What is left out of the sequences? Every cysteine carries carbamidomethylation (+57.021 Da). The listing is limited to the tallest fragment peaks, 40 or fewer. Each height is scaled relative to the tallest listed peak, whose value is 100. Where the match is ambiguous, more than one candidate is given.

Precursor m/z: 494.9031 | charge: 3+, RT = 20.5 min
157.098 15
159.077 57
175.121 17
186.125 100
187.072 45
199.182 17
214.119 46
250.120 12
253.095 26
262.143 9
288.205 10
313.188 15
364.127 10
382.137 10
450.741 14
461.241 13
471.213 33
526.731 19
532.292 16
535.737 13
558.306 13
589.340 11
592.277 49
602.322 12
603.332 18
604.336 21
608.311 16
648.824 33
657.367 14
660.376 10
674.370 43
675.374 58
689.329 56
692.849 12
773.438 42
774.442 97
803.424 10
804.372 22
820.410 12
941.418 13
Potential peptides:
- GEILEHDPMAQDK: 99%
Mods: none
Precursor error: +3.7 ppm
Matched intensity: 34%
Bond coverage: 7 of 12
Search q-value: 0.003
Observed mass: 1481.687 Da
Stretches of unproven order: G1-E2, H6-D7, A10-Q11, D12-K13
Assigned peaks:
159.077 → a2
689.329 → y6
592.277 → y5
187.072 → b2
648.824 → y11++
471.213 → y8++
526.731 → y9-H2O++
461.241 → y4
535.737 → y9++
941.418 → y8
382.137 → internal EHD
364.127 → internal EHD-H2O
262.143 → y2

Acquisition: Species in the dataset: Methylocystis rosea SV97 and Methylocapsa palsarum. Lyophilized filter-grown cells sonicated in urea/SDC/TEAB, reduced with DTT, alkylated with IAA, digested with Lys-C and trypsin, SDC precipitated, C18 cleanup; label-free LC-MS/MS on Orbitrap Exploris 480. Digestion protease: trypsin. Instrument = Orbitrap Exploris 480; fragmentation = HCD.